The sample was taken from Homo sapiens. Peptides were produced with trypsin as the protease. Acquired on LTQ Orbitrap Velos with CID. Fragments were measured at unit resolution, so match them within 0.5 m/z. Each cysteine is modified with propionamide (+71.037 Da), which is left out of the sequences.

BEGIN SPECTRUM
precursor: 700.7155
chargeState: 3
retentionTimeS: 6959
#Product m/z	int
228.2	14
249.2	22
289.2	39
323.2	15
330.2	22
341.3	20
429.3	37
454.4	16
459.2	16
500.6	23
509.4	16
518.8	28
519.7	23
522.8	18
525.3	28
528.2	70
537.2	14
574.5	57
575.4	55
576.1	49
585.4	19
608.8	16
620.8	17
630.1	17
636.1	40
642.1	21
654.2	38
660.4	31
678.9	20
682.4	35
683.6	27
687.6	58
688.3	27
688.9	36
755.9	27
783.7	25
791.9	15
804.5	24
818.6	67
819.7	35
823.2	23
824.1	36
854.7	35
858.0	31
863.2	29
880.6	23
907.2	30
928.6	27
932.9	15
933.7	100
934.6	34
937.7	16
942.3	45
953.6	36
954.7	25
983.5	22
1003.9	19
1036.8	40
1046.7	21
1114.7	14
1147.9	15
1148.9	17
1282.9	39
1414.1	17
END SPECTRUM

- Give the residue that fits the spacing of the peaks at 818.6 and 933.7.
  The two peaks differ by 115.1; this matches aspartate (D), residue mass 115.0.

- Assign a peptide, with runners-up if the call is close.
  VQLLAEEAVTLDMLDLGAAK
Estimated confidence: secure
Lower-ranked matches: nothing close

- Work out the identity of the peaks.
  b_2 at 228.2, y_3 at 289.2, b_3 at 341.3, b_4 at 454.4, b_10++ at 528.2, y_6 at 574.5, b_12++ at 642.1, y_7 at 687.6, b_7 at 783.7, y_8 at 818.6, y_8 M+1 at 819.7, y_16++ at 824.1, b_8 at 854.7, y_17++ at 880.6, y_9 at 933.7, y_9 M+1 at 934.6, b_18++ at 942.3, b_9 at 953.6, b_9 M+1 at 954.7, b_10-H2O at 1036.8, y_10 at 1046.7, b_12 at 1282.9

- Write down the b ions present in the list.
  b2, b3, b4, b7, b8, b9, b10, b12 and b18.

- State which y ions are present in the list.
  y3, y6, y7, y8, y9, y10, y16 and y17.

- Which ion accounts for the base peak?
  Ion y_9 is the peak at m/z 933.7: the last 9 residues (DMLDLGAAK), charge 1+.